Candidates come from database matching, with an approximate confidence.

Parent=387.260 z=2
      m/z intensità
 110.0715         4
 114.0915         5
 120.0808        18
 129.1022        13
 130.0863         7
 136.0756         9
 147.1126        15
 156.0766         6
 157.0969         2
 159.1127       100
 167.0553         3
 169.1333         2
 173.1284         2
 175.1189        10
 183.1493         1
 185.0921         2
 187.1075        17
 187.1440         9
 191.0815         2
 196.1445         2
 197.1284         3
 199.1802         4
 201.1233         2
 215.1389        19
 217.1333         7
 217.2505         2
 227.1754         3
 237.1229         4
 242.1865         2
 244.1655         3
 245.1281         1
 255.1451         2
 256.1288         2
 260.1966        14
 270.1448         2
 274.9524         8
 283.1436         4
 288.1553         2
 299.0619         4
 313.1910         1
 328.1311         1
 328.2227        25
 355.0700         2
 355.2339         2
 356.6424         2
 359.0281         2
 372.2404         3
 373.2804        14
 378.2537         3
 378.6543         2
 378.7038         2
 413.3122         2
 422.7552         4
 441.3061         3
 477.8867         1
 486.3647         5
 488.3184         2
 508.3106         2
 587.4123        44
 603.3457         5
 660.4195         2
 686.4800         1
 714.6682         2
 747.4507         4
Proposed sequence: SVTILIK (prob. 99%)
Intensity explained: 68%
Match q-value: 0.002
Assigned peaks:
y1-H2O	129.10
y1-NH3	130.09
y1	147.11
a2	159.11
int VT-CO	173.13
b2	187.11
int TI-CO	187.14
int TI-H2O	197.13
int IL-CO	199.18
int VT	201.12
int TI	215.14
int IL	227.18
y2-H2O	242.19
y2	260.20
b3-H2O	270.14
b3	288.16
int TIL	328.22
y3	373.28
p-H2O++	378.25
int TILI	441.31
y4	486.36
y5	587.41
y6	686.48

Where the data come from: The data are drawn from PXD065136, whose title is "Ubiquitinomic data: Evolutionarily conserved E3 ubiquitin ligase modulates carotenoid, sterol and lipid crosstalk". Source organism: Phaffia rhodozyma. Recorded for this sample: strain: CBS 6938; genotype: wild type; material: cells; time: 12 h culture; extract: K-ε-GG ubiquitin remnant peptide enrichment. Protein digestion was performed with trypsin. Fragmentation was carried out by HCD, with Q Exactive HF-X as the instrument.